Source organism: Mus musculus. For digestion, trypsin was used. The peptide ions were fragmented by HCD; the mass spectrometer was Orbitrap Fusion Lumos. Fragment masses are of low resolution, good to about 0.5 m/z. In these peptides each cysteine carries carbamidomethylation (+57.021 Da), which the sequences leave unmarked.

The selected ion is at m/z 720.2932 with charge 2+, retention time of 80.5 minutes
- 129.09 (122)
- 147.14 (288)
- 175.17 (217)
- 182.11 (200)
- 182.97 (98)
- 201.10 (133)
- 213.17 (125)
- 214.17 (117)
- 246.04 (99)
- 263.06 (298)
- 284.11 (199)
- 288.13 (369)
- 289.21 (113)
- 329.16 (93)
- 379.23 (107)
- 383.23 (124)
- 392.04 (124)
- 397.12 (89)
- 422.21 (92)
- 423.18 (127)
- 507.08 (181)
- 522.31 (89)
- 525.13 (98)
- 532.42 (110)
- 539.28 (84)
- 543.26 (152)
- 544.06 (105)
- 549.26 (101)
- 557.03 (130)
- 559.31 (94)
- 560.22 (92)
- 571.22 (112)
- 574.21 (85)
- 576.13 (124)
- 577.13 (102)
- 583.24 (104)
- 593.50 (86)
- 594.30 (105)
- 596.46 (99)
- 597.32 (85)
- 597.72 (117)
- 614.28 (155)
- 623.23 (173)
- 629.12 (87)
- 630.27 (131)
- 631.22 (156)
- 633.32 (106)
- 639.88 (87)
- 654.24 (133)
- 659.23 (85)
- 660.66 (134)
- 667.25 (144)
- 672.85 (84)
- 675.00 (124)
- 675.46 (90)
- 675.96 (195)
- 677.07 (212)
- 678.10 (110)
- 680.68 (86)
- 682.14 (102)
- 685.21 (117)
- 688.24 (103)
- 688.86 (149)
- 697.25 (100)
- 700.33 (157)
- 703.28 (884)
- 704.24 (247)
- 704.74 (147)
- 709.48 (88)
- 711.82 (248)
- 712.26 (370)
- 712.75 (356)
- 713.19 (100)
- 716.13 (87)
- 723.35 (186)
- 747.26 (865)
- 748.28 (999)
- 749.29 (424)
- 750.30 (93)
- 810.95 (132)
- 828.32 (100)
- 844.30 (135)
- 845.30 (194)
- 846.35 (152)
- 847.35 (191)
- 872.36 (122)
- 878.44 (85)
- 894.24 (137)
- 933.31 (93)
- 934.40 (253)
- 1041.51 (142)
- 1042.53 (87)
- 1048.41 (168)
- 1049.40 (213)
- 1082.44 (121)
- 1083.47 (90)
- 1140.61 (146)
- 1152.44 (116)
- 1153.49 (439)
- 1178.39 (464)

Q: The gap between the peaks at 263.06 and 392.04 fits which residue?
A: It works out to 128.98, which fits glutamate (E) (residue mass 129.04).

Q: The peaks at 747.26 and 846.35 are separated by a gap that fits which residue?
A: Gap: 99.09 | Match: valine (V) | Residue mass: 99.07

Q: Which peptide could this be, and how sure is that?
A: DM(ox)EDSVPLDCSR, 0.99

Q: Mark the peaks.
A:
y1	175.17
b2	263.06
b3	392.04
y3	422.21
b4	507.08
b5-H2O	576.13
precursor-NH3²⁺	712.26
y6	747.26
y7-H2O	828.32
y7	846.35
y9	1048.41
b10	1178.39